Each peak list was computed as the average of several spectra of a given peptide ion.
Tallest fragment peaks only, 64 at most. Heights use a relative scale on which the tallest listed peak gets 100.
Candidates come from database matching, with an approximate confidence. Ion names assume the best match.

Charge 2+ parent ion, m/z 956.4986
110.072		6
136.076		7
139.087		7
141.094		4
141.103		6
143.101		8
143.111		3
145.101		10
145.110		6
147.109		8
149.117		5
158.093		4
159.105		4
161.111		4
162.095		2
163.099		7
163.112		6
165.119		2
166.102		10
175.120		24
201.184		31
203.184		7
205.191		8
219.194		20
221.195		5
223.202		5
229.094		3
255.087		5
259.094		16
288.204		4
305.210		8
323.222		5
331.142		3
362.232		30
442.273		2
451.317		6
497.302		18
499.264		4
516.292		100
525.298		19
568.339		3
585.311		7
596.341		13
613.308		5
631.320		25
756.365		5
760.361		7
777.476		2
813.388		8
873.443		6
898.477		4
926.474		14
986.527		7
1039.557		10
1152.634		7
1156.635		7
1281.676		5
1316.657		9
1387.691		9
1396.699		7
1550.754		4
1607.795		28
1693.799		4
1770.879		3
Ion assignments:
| m/z | ion |
|---|---|
| 175.120 | y1 +R |
| 288.204 | y2 +L |
| 516.292 | y5 +GGN |
| 631.320 | y6 +N(+0.98) |
| 760.361 | y7 +E |
| 873.443 | y8 +L |
| 986.527 | y9 +L |
| 1156.635 | y11 +GL |
| 1316.657 | y12 +C(+57.02) |
| 1387.691 | y13 +A |
| 1550.754 | y14 +Y |
| 362.232 | b1 +(+304.21)-G |
| 525.298 | b2 +Y |
| 596.341 | b3 +A |
| 756.365 | b4 +C(+57.02) |
| 813.388 | b5 +G |
| 926.474 | b6 +L |
| 1039.557 | b7 +L |
| 1152.634 | b8 +L |
| 1281.676 | b9 +E |
| 1396.699 | b10 +N(+0.98) |
| 158.093 | y1-NH3 |
| 499.264 | y5-NH3 |
| 1607.795 | b13-NH3 |
| 497.302 | a2 |
| 568.339 | a3 |
| 898.477 | a6 |
| 229.094 | internal GGN |
| 331.142 | internal C(+57.02)GL |
| 136.076 | Y immonium |
| 305.210 | tag ion |
Sequence: (+304.21)-GYAC(+57.02)GLLLEN(+0.98)GGNLR 99%
Calculated monoisotopic mass: 1910.9827 Da; Protein's organism: Escherichia coli

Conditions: Sample species: Escherichia coli. Fragmentation by HCD.